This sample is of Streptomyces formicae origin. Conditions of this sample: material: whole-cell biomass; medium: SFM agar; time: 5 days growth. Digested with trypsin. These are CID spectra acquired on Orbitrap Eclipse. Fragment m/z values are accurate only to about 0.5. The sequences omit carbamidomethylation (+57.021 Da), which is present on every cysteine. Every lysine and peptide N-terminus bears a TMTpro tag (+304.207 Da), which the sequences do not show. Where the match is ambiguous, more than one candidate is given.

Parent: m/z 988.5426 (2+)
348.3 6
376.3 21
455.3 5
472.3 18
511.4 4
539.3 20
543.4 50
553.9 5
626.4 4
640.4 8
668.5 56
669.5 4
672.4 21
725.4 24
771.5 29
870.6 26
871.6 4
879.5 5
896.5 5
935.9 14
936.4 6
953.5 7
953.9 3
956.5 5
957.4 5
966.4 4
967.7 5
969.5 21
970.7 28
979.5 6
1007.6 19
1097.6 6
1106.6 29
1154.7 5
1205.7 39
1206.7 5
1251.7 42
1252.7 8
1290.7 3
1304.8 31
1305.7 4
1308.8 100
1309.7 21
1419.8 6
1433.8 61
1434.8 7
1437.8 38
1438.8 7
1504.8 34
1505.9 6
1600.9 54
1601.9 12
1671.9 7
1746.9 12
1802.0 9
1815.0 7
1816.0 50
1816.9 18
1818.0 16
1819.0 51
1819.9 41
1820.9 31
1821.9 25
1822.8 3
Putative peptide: AYEGPGQVVVEAPLSR
Probability: 99%
Mods: only the fixed ones | Elemental formula: C82[13C]7H143N21[15N]2O27 | Calculated monoisotopic mass: 1975.0699 Da | Bonds covered: 14 of 15 | Taxon: Streptomyces formicae
Fragment ions:
- 1308.8: y13+
- 1433.8: b11+
- 668.5: b3+
- 1600.9: y15+
- 543.4: y5+
- 1251.7: y12+
- 1205.7: b9+
- 1437.8: y14+
- 1504.8: b12+
- 1304.8: b10+
- 1106.6: b8+
- 771.5: y7+
- 870.6: y8+
- 725.4: b4+
- 376.3: b1+
- 672.4: y6+
- 969.5: y9+
- 1309.7: y13+ M+1
- 539.3: b2+
- 1007.6: b7+
- 472.3: y4+
- 1601.9: b13+
- 1802.0: b15+
- 640.4: a3+
- 1252.7: y12+ M+1
- 1434.8: b11+ M+1
- 1438.8: y14+ M+1
- 348.3: a1+
- 1097.6: y10+
- 1419.8: y14-H2O+
- 1505.9: b12+ M+1
- 1154.7: y11+
- 1206.7: b9+ M+1
- 879.5: b6+
- 455.3: y4-NH3+
- 871.6: y8+ M+1
- 511.4: a2+
- 669.5: b3+ M+1
- 1305.7: b10+ M+1
- 626.4: y12++
- 1290.7: y13-H2O+